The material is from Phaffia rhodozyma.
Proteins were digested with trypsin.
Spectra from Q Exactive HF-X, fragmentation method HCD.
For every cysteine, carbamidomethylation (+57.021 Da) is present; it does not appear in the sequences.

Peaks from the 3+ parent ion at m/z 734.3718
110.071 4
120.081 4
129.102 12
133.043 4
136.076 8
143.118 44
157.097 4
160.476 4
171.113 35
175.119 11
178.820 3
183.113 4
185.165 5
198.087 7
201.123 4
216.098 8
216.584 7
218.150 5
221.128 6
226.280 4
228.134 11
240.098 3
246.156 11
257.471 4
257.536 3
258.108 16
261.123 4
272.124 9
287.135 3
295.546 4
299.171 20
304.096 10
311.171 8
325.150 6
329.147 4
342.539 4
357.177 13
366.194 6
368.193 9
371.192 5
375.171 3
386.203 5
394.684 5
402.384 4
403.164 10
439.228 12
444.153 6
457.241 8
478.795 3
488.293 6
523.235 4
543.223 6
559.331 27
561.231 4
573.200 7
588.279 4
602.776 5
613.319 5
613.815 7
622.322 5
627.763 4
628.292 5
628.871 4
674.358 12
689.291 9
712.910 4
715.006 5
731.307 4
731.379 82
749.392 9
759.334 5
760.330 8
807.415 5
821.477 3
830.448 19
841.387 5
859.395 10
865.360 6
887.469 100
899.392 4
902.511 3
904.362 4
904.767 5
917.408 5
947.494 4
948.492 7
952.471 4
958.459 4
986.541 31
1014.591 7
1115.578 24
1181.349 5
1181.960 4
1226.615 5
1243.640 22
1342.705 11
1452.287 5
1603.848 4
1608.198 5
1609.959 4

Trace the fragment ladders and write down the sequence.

The neutral mass is 2200.094 Da for the 3+ precursor at m/z 734.3718.

y ladder, starting at 19.018 for water plus a proton, read from the C-terminus:
y1 175.119: +156.101 = R
y2 246.156: +71.037 = A
y? 488.293: +242.137 = a gap consistent with E + L/I, or K + N
y? 559.331: +71.038 = A
y? 674.358: +115.027 = D
y? 731.379: +57.021 = G
y? 830.448: +99.069 = V
y? 887.469: +57.021 = G
y? 986.541: +99.072 = V
y? 1115.578: +129.037 = E
y? 1243.640: +128.062 = Q
y? 1342.705: +99.065 = V
Last y ion to MH+: 858.40 = a stretch of undetermined residues

In the b series, reading runs from the N-terminus and begins at a proton (1.007):
b2 171.113: +170.106 = a gap consistent with A + V, or G + L/I
b3 299.171: +128.058 = Q
b4 386.203: +87.032 = S
b5 457.241: +71.038 = A
b6 588.279: +131.038 = M
b8 760.330: +172.051 = a gap consistent with D + G
b9 859.395: +99.065 = V
b10 958.459: +99.064 = V

These steps get as far as [gap 170.106]QSAM[gap 172.051]VVQEVGVGDA[gap 242.137]AR, leaving the gaps open.

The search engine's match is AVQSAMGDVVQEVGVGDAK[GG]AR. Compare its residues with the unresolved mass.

170.106 = AV (calculated 170.106)
172.051 = GD (calculated 172.048)
242.137 = K[GG] (calculated 242.138)
The whole peptide comes to 2200.091 Da, against 2200.094 measured.

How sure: 99%
Annotated peaks:
175.119 y_1 +R
246.156 y_2 +A
488.293 y_3 +K[GG]
559.331 y_4 +A
674.358 y_5 +D
731.379 y_6 +G
366.194 y_6²⁺
830.448 y_7 +V
887.469 y_8 +G
986.541 y_9 +V
1115.578 y_10 +E
1243.640 y_11 +Q
622.322 y_11²⁺
1342.705 y_12 +V
807.415 y_15²⁺ +GDV
171.113 b_2 +AV
299.171 b_3 +Q
386.203 b_4 +S
457.241 b_5 +A
588.279 b_6 +M
760.330 b_8 +GD
859.395 b_9 +V
958.459 b_10 +V
1226.615 y_11-NH3
613.319 y_11-H2O²⁺
613.815 y_11-NH3²⁺
368.193 b_4-H2O
439.228 b_5-H2O
841.387 b_9-H2O
143.118 a_2
129.102 int VG-CO
157.097 int VG
198.087 int QS-H2O
216.098 int QS
228.134 int VQ
240.098 int QE-H2O
258.108 int QE
272.124 int GDV
287.135 int QSA
304.096 int MGD
329.147 int GVGD
357.177 int VQE
371.192 int GDVV
403.164 int MGDV